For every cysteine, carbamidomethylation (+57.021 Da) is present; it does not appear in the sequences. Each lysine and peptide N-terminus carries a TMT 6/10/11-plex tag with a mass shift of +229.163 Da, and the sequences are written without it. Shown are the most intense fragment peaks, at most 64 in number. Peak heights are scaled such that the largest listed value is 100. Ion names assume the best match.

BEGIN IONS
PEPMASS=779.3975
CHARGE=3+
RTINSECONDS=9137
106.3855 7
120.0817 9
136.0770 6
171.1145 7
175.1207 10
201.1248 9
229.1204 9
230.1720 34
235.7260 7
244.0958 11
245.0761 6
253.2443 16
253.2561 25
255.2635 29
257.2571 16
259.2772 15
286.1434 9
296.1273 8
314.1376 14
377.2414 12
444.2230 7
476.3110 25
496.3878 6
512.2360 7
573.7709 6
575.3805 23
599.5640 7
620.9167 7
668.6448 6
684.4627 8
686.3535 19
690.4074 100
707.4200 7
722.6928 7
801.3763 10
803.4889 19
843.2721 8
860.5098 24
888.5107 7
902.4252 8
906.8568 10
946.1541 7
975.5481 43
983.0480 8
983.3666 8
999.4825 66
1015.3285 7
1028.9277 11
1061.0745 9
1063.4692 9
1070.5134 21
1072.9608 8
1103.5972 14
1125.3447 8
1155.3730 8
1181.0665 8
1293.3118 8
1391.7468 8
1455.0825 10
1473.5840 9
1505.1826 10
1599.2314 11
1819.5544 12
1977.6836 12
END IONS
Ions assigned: 175.1207 y1 +R, 1063.4692 y9, 377.2414 b1 +F, 476.3110 b2 +V, 575.3805 b3 +V, 690.4074 b4 +D, 803.4889 b5 +L, 860.5098 b6 +G, 975.5481 b7 +D, 1103.5972 b8 +Q, 444.2230 y4-CH4SO, 686.3535 y6-CH4SO, 801.3763 y7-CH4SO, 902.4252 y8-CH4SO, 999.4825 y9-CH4SO, 1070.5134 y10-CH4SO, 286.1434 DLG internal, 296.1273 PTD-H2O internal, 314.1376 PTD internal, 120.0817 F immonium, 230.1720 intact tag
Rank 1: FVVDLGDQVAPTDIEEGM(ox)R (probable, 90%)
Modified residues: oxidation on M18
Calculated mass: 2335.1569 Da
Explained intensity: 54%
Neutral mass: 2335.171 Da
Order not shown by the fragments: V9-A10, P11-M18

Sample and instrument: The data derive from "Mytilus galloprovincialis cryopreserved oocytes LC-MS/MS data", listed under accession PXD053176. Source species: Mytilus galloprovincialis. Proteins were cut into peptides with trypsin. Instrument | LTQ Orbitrap Elite.